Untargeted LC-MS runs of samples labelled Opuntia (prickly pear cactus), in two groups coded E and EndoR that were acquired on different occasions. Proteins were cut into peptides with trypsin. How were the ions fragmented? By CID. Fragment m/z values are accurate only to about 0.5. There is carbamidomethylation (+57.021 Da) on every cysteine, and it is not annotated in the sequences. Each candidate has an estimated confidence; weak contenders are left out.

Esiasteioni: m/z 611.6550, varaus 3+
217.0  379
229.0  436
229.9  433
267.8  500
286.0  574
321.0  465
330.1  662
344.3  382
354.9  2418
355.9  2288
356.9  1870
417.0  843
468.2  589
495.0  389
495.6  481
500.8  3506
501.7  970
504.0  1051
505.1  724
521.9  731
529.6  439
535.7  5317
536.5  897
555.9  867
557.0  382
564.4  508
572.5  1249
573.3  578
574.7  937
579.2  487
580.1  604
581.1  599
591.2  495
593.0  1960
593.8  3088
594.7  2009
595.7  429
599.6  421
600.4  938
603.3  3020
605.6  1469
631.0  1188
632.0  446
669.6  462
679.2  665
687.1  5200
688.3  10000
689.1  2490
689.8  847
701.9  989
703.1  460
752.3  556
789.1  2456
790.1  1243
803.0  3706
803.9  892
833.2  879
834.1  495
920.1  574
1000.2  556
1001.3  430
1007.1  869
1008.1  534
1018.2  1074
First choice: VETKPYDGQKPGTSGLR [probable]
Chemical formula: C79H129N23O27; Calculated mass: 1831.9428 Da; Mass error: +0.2 ppm; Backbone bonds with an ion: 5 of 16; Order not fixed by the main ion series: V1-E2, P5-D7, G8-K10, P11-R17
Annotated peaks: y13(2+) (688.3) | y15(3+) (535.7) | y7 (687.1) | y15(2+) (803.0) | y10(2+) (500.8) | y12-18(2+) (631.0) | b7 (833.2) | b3 (330.1) | b7 13C (834.1) | b2 (229.0) | y7(2+) (344.3)